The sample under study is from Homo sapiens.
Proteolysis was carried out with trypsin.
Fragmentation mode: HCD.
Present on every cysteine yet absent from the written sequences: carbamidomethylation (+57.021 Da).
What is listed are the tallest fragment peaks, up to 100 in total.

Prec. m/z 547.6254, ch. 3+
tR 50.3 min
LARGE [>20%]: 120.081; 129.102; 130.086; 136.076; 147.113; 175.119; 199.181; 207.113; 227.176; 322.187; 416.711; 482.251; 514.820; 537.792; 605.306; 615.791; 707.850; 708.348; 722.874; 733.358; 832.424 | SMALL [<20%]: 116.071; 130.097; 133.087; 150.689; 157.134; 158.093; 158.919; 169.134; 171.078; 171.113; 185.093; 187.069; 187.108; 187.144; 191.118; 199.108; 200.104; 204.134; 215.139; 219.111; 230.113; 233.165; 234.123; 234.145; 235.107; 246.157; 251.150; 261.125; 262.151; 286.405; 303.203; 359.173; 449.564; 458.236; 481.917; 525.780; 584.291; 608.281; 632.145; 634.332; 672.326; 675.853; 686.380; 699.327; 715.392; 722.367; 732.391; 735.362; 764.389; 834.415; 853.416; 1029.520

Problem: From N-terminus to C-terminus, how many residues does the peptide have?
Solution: 14 amino acid residues.

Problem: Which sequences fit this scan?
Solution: ILALHNM[+15.9949]VQFSHSK, probability 99%

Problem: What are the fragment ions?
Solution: y1 = 147.11; y2 = 234.15; y4 = 458.24; y5 = 605.31; y6 = 733.36; y7 = 832.42; y10²⁺ = 615.79; y11²⁺ = 672.33; y12²⁺ = 707.85; y13²⁺ = 764.39; b2 = 227.18; y1-H2O = 129.10; y1-NH3 = 130.09; y12-CH4SO²⁺ = 675.85; y12-NH3²⁺ = 699.33; y13-CH4SO²⁺ = 732.39; a2 = 199.18; int. FS-CO = 207.11; int. FS = 235.11; int. LH = 251.15; int. ALH = 322.19; imm F = 120.08; y12²⁺ isotope = 708.35

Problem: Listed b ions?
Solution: b2.

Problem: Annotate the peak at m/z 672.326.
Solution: The peak at m/z 672.326 comes from y11²⁺, that is, the last 11 residues (LHNMVQFSHSK), charge 2+.

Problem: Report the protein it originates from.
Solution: Zinc finger transcription factor Trps1 (TRPS1, Q9UHF7), residues 264 to 277.

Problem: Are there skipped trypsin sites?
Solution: Zero missed sites.